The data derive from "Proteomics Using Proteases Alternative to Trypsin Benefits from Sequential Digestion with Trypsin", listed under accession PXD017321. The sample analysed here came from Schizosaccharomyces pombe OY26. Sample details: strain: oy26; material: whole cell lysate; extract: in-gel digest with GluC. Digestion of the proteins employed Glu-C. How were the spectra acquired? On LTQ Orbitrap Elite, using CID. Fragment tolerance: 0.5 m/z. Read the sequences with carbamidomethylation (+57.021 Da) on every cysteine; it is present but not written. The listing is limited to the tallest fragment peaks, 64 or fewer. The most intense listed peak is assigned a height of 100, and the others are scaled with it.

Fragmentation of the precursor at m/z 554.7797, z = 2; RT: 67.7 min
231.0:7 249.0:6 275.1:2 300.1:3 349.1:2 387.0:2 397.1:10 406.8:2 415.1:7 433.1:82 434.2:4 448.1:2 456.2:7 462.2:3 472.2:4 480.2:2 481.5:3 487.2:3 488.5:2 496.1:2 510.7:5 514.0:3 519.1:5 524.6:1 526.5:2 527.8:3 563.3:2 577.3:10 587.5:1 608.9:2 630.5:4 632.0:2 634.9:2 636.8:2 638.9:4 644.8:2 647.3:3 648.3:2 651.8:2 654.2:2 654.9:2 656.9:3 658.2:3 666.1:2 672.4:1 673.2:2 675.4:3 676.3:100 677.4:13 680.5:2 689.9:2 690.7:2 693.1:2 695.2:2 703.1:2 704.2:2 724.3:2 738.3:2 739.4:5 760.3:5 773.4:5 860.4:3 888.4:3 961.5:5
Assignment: GYKIDVPSTE (99%)
Chemical formula: C49H77N11O18; Calculated monoisotopic mass: 1107.5448 Da; Precursor mass error: +0.0 ppm; Bonds covered: 8 of 9; Protein match: Pyruvate dehydrogenase E1 component subunit alpha, mitochondrial (pda1, Q10489); Residues: 61-70; Protein's organism: Schizosaccharomyces pombe; Measured neutral mass: 1107.545 Da; Residues the ladder does not order: G1-Y2
Fragment annotation: y2-H2O (231.0) | y2 (249.0) | y4-H2O (415.1) | y4 (433.1) | b4 (462.2) | b5 (577.3) | y6 (647.3) | b6-H2O (658.2) | b6 (676.3) | b6 iso1 (677.4) | y7 (760.3) | b7 (773.4) | b8 (860.4) | y8 (888.4) | b9 (961.5)